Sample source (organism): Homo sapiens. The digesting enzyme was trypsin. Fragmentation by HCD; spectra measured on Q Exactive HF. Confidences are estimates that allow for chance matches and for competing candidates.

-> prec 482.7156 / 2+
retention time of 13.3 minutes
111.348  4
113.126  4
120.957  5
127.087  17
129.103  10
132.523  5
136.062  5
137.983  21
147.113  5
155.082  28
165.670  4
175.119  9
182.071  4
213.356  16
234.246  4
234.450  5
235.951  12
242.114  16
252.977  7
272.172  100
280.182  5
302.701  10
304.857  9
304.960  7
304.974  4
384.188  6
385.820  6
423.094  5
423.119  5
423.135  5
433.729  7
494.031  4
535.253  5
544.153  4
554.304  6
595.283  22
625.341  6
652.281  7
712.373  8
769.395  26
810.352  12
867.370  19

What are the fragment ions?
175.119 -> y1 +R, 272.172 -> y2 +P, 652.281 -> y5 +AQT(ph), 810.352 -> y7 +SA, 867.370 -> y8 +G, 155.082 -> b2 +PG, 242.114 -> b3 +S, 384.188 -> b5 +AA, 554.304 -> y5-H3PO4, 625.341 -> y6-H3PO4, 712.373 -> y7-H3PO4, 769.395 -> y8-H3PO4, 595.283 -> b7-H3PO4, 127.087 -> a2, 433.729 -> precursor-H3PO4^2

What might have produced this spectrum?
PGSAAQT(ph)PR
Confidence in the match: confident
Alternative assignments: none

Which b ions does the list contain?
b2, b3 and b5.

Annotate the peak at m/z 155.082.
m/z 155.082 represents b2, namely the first 2 residues (PG), charge 1+.

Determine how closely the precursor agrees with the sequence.
Compared with the calculated m/z (482.7160), the error amounts to -0.9 ppm.

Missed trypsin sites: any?
No.